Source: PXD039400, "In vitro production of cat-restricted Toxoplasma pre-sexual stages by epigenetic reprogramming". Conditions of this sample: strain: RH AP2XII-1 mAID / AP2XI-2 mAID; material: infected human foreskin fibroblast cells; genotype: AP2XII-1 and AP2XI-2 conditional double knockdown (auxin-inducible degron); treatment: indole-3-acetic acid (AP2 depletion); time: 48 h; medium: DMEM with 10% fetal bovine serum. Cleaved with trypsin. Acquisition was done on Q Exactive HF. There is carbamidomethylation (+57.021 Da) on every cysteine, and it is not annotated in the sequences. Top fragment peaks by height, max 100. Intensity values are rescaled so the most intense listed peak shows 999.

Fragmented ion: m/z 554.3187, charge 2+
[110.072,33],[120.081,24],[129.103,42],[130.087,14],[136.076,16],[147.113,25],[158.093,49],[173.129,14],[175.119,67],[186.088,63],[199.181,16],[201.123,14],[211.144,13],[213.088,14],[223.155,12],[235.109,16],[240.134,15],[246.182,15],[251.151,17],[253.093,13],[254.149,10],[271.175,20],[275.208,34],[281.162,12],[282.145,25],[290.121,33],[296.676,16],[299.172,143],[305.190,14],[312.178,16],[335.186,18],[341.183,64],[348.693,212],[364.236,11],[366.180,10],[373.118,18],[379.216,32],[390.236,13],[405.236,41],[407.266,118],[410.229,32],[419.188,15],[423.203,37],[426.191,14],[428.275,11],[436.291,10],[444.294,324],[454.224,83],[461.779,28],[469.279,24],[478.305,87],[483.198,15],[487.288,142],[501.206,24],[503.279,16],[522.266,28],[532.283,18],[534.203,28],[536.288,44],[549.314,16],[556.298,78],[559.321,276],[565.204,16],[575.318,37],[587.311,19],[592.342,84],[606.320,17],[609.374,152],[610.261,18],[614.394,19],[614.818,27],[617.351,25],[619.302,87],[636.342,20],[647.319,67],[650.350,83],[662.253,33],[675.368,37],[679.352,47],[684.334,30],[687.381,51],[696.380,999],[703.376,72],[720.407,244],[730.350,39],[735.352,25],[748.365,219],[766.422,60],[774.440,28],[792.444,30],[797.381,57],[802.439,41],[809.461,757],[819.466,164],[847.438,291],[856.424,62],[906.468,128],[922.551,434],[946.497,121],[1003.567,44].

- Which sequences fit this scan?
  1. NALIHDGLVR (confident)

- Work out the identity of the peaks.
  175.12 is y1 | 444.29 is y4 | 559.32 is y5 | 696.38 is y6 | 348.69 is y6^2 | 809.46 is y7 | 405.24 is y7^2 | 922.55 is y8 | 461.78 is y8^2 | 186.09 is b2 | 299.17 is b3 | 549.31 is b5 | 679.35 is y6-NH3 | 792.44 is y7-NH3 | 281.16 is b3-H2O | 282.15 is b3-NH3 | 647.32 is b6-NH3 | 158.09 is a2 | 271.18 is a3 | 223.16 is internal-IH-CO | 251.15 is internal-IH | 253.09 is internal-HD | 364.24 is internal-LIH | 366.18 is internal-IHD | 423.20 is internal-IHDG | 110.07 is H immonium
Likely co-fragmented peptide: KDPNVENLQSIEDR, charge 3, m/z 552.95; its peaks: 341.18 is b3 | 419.19 is y3 | 619.30 is y5 | 797.38 is b7